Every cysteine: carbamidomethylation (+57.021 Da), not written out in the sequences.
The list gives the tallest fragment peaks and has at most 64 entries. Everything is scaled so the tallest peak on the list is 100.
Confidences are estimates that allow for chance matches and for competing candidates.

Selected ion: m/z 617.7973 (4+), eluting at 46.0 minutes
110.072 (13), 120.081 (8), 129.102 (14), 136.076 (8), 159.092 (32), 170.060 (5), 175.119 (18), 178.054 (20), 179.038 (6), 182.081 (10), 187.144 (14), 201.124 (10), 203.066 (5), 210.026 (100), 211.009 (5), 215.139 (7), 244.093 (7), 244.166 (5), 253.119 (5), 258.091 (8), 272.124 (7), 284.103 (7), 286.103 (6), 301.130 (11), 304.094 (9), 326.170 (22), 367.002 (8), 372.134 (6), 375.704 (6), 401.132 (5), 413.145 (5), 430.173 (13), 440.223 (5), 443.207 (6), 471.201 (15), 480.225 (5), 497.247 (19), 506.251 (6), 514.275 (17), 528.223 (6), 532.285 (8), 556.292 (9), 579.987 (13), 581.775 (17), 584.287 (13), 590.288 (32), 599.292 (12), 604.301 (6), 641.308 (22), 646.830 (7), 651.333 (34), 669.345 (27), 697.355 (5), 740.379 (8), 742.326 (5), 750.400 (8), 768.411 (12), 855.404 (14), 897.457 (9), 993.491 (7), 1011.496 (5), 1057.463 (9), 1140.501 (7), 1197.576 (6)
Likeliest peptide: LPCGGVGVDSDTIWNEVHSAGAAR - confident
PTMs: only the fixed ones
Precursor mass error: +2.1 ppm
Share of listed intensity explained: 63%
From protein: Histone deacetylase 4 (HDAC4, P56524)
Position in protein: 749-772
Protein's organism: Homo sapiens
Observed mass: 2467.160 Da
What each peak is: {"Imm-H": 110.072, "Imm-W": 159.092, "y1": 175.119, "internal TI-CO": 187.144, "internal DS": 203.066, "internal TI": 215.139, "internal NE": 244.093, "internal PC": 258.091, "internal GVD": 272.124, "internal WN": 301.130, "y7-H2O++": 326.170, "internal PCGG": 372.134, "y8-H2O++": 375.704, "internal WNE": 430.173, "y9-H2O++": 440.223, "internal PCGGV": 471.201, "y10-H2O++": 497.247, "y10++": 506.251, "y6-H2O": 514.275, "internal PCGGVG": 528.223, "y6": 532.285, "a6": 556.292, "b6": 584.287, "y11-H2O++": 590.288, "y11++": 599.292, "b7": 641.308, "y12-H2O++": 646.830, "y7-H2O": 651.333, "y7": 669.345, "y13-H2O++": 697.355, "b8": 740.379, "y8-H2O": 750.400, "y8": 768.411, "b9": 855.404, "y9": 897.457, "y10-H2O": 993.491, "y10": 1011.496, "b11": 1057.463, "b12-H2O": 1140.501, "y11": 1197.576}

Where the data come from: Organism of origin: Homo sapiens. Experimental condition: strain: SK-LMS-1; material: cell lysate; genotype: HDAC4-GFP expression; treatment: HDAC4-GFP pull-down (GFP-Trap beads); extract: immunoprecipitate, in-gel trypsin digest; method: nano LC-MS/MS, Top20 data-dependent acquisition. The sample was digested using trypsin. Fragmentation | HCD.